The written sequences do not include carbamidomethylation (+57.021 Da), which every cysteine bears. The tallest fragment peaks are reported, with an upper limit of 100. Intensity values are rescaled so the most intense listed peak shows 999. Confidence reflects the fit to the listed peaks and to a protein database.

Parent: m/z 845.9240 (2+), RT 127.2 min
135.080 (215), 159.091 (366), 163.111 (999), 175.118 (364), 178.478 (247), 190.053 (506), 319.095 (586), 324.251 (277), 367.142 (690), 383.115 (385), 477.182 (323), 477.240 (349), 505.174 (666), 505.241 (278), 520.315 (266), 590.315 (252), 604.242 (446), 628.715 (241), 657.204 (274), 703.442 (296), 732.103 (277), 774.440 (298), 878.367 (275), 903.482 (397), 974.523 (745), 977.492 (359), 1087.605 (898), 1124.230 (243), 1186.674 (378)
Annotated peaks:
- immonium W, 159.091
- y(1), 175.118
- b(1), 190.053
- b(2), 319.095
- a(3), 477.182
- y(4), 477.240
- b(3), 505.174
- b(4), 604.242
- y(7), 774.440
- y(8), 903.482
- y(9), 974.523
- y(10), 1087.605
- y(11), 1186.674
Peptide call: [+42.0106]-M[+15.9949]EWVLAEALLSQSR - confident, 99%
Modified residues: acetylation on the N-terminus and oxidation on M1; Cleavages seen: 9 of 13; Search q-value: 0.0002; From protein: tRNA (guanosine(18)-2'-O)-methyltransferase TARBP1 (TARBP1, Q13395); Residues: 1-14; Species: Homo sapiens; Order not shown by the fragments: A8-L10, S11-S13

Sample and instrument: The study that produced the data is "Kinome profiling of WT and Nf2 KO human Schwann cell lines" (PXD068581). Material from Homo sapiens was analysed. Recorded for this sample: strain: hTERT ipn02.3 2lambda Schwann cell line; material: cultured Schwann cells; genotype: NF2 knockout; clone: NF2 knockout clone 3; medium: DMEM with 10% fetal bovine serum; extract: multiplexed kinase inhibitor bead (MIB) enrichment. The enzyme used for digestion was trypsin. Fragment spectra were generated by HCD and measured on Q Exactive HF.